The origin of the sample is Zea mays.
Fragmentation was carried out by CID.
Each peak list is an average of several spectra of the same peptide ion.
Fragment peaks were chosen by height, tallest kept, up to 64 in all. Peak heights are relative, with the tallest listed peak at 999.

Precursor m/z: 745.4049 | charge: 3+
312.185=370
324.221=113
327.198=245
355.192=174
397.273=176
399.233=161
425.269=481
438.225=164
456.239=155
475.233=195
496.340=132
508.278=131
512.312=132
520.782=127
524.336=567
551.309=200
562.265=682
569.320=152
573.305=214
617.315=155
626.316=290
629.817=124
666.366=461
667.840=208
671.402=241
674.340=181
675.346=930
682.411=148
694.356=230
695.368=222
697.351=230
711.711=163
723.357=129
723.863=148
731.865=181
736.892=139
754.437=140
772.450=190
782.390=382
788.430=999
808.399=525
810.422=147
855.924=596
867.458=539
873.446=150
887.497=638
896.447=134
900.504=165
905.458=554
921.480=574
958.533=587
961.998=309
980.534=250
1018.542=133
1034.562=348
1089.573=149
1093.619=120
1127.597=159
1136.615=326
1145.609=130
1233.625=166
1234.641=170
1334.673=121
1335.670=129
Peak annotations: y3 = 475.23 | y4 = 562.27 | y5 = 675.35 | y6 = 788.43 | y7 = 887.50 | y8 = 958.53 | y9 = 1089.57 | y11 = 1233.63 | y11 2+ = 617.32 | y12 = 1334.67 | y12 2+ = 667.84 | y13 2+ = 731.87 | y14 2+ = 782.39 | y15 2+ = 855.92 | y16 2+ = 905.46 | y17 2+ = 962.00 | y18 2+ = 1018.54 | y19 3+ = 711.71 | b3 = 312.19 | b4 = 425.27 | b5 = 524.34 | b6 = 671.40 | b7 = 772.45 | b8 = 900.50 | b11 = 1145.61 | y13-NH3 2+ = 723.36 | y16-H2O 2+ = 896.45 | b7-H2O = 754.44 | b11-H2O = 1127.60 | a4 = 397.27 | a5 = 496.34 | int. PII = 324.22 | y13-NH3 2+ iso1 = 723.86 | y11 iso1 = 1234.64 | y12 iso1 = 1335.67
ID: TPIIVFTQTGSMAVLLSHYR (high, 98%)
Modified residues: none | Chemical formula: C102H164N26O28S | Calculated monoisotopic mass: 2233.1929 Da | Bond coverage: 16 of 19 | Residues whose order the peaks leave open: G10-S11, H18-R20